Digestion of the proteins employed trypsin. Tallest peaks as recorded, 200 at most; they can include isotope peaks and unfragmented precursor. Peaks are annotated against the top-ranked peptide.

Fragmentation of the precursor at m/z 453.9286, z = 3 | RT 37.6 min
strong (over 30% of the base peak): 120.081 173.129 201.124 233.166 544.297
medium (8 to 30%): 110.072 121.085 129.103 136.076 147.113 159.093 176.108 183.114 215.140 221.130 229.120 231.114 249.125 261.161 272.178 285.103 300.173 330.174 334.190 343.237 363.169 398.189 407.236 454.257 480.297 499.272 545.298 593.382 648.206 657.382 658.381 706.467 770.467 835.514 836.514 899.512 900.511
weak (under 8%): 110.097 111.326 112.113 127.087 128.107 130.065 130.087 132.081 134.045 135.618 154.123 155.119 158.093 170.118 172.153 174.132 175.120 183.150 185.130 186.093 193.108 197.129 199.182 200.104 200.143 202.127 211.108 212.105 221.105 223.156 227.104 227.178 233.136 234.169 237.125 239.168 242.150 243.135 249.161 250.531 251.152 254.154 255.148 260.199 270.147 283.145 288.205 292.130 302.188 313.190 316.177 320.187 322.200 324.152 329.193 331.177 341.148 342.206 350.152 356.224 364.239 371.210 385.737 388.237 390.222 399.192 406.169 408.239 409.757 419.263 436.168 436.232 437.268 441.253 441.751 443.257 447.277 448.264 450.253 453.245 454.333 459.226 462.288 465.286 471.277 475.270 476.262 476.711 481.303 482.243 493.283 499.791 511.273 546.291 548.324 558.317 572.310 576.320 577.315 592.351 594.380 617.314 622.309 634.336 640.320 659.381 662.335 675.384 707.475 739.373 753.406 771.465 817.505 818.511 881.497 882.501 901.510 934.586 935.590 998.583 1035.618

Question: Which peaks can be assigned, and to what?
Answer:
147.113  y1
260.199  y2
407.236  y3
544.297  y4
657.382  y5
329.193  y5++
770.467  y6
385.737  y6++
899.512  y7
450.253  y7++
998.583  y8
499.791  y8++
261.161  b2
129.103  y1-H2O
130.087  y1-NH3
343.237  y3-CH4SO
480.297  y4-CH4SO
593.382  y5-CH4SO
706.467  y6-CH4SO
835.514  y7-CH4SO
881.497  y7-H2O
441.253  y7-H2O++
934.586  y8-CH4SO
572.310  b5-H2O
233.166  a2
342.206  internal VEI
356.224  internal EIL
364.239  internal ILH
398.189  internal LHM[+15.9949]
443.257  internal TVEI
493.283  internal EILH
511.273  internal ILHM[+15.9949]
110.072  immonium H
120.081  immonium F
121.085  immonium F M+1
234.169  a2 M+1
399.192  internal LHM[+15.9949] M+1
408.239  y3 M+1
441.751  y7-H2O++ M+1
481.303  y4-CH4SO M+1
545.298  y4 M+1
594.380  y5-CH4SO M+1
658.381  y5 M+1
659.381  y5 M+2
707.475  y6-CH4SO M+1
771.465  y6 M+1
836.514  y7-CH4SO M+1
882.501  y7-H2O M+1
900.511  y7 M+1
901.510  y7 M+2
935.590  y8-CH4SO M+1

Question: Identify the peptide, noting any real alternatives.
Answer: IFTVEILHM[+15.9949]IK (firm)

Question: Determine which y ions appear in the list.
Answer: y1, y2, y3, y4, y5, y6, y7 and y8.

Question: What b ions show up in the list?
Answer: b2.

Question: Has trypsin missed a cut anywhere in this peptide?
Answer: Missed cleavages: none.